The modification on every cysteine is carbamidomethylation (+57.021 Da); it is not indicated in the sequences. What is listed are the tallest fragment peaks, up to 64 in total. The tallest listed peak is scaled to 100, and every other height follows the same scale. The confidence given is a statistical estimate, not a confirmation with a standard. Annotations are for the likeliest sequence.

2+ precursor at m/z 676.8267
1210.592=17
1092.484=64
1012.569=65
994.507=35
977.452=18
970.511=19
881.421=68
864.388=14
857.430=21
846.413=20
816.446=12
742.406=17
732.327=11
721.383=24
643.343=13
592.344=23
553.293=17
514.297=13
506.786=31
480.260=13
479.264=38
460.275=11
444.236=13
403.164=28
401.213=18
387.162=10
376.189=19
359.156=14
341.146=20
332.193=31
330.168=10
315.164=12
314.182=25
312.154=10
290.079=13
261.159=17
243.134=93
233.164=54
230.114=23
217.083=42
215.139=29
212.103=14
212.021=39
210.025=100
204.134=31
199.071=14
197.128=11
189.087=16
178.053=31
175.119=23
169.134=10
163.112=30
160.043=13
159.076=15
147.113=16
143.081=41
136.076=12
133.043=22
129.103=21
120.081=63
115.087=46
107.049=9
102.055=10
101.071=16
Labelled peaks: y1 = 147.113, y2 = 204.134, y3 = 332.193, y4 = 479.264, y5 = 592.344, y6 = 721.383, y7 = 881.421, y8 = 994.507, y10 = 1210.592, b2 = 143.081, b3 = 230.114, b4 = 359.156, y1-H2O = 129.103, y3-H2O = 314.182, y3-NH3 = 315.164, y7-NH3 = 864.388, b3-H2O = 212.103, b4-H2O = 341.146, a2 = 115.087, internal SEL-H2O = 312.154, internal SEL = 330.168, internal ELC = 403.164, imm. Q = 101.071, imm. E = 102.055, imm. F = 120.081, imm. C(cam) = 133.043
ID: AASELCELFQGK - 0.95
Elemental formula: C58H93N15O20S
Explained intensity: 41%
Backbone bonds with an ion: 10 of 11
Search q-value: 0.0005
Precursor neutral mass: 1351.639 Da
Order taken from the database: none

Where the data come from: Proteolysis: trypsin. The instrument in this experiment was Q Exactive; ions were fragmented by HCD.